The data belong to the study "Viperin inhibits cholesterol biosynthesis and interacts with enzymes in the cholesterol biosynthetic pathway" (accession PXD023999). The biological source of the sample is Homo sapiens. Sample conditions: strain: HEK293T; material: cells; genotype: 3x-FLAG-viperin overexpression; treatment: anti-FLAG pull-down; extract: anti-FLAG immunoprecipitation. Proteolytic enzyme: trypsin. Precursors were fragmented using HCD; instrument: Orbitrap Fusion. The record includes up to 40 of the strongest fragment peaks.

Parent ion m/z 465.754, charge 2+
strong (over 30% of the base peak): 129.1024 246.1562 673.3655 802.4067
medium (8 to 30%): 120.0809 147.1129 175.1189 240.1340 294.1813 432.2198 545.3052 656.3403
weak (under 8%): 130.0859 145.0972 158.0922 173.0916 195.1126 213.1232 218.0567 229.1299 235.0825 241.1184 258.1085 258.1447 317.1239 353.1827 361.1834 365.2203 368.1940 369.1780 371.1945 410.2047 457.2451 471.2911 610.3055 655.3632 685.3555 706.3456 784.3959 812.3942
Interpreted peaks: 175.1189 = y1 +R, 246.1562 = y2 +A, 361.1834 = y3 +D, 432.2198 = y4 +A, 545.3052 = y5 +L, 673.3655 = y6 +Q, 802.4067 = y7 +E, 258.1447 = b2 +KE, 685.3555 = b6, 158.0922 = y1-NH3, 229.1299 = y2-NH3, 656.3403 = y6-NH3, 784.3959 = y7-H2O, 240.1340 = b2-H2O, 241.1184 = b2-NH3, 368.1940 = b3-H2O, 369.1780 = b3-NH3, 457.2451 = p-NH3(2+), 258.1085 = EQ internal, 353.1827 = EQL-H2O internal, 371.1945 = EQL internal
Interpretation: KEQLADAR - 99%
Molecular formula: C38H67N13O14; Explained intensity: 66%; Bond coverage: 7 of 7; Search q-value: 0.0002; Source protein: DNA topoisomerase 1 (TOP1, P11387); Position in protein: 655-662; Observed mass: 929.493 Da; Stretches of unproven order: none